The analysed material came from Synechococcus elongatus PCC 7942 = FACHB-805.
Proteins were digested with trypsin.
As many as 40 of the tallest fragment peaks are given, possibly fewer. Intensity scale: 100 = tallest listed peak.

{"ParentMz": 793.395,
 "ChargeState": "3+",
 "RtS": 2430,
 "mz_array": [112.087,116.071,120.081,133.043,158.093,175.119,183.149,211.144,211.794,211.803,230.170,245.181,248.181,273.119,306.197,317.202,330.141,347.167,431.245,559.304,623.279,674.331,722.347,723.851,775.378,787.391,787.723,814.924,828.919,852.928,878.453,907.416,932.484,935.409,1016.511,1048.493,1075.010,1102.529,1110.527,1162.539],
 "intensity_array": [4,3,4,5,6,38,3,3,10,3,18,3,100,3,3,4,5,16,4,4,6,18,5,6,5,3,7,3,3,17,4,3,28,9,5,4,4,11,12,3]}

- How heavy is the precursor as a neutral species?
  2377.163 Da, found by subtracting 1.00728 from the m/z and multiplying the difference by 3.

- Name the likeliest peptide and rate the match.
    (+229.16)-SNQDTC(+57.02)LNQRPIVFEGDR: 99%

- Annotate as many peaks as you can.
  175.119: y1, 347.167: y3, 623.279: y5, 722.347: y6, 932.484: y8, 852.928: y14^2+, 317.202: b1, 431.245: b2, 559.304: b3, 674.331: b4, 775.378: b5, 935.409: b6, 1048.493: b7, 1162.539: b8, 723.851: b10^2+, 828.919: b12^2+, 878.453: b13^2+, 1016.511: b15^2+, 1102.529: b17^2+, 158.093: y1-NH3, 273.119: y2-NH3, 330.141: y3-NH3, 907.416: a6, 787.391: prec-H2O^3+, 787.723: prec-NH3^3+, 183.149: internal PI-CO, 211.144: internal PI, 112.087: Imm-R-NH3, 120.081: Imm-F, 133.043: Imm-C(cam), 230.170: tag ion

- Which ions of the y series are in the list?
  y1, y3, y5, y6, y8 and y14.

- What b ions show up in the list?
  b1, b2, b3, b4, b5, b6, b7, b8, b10, b12, b13, b15 and b17.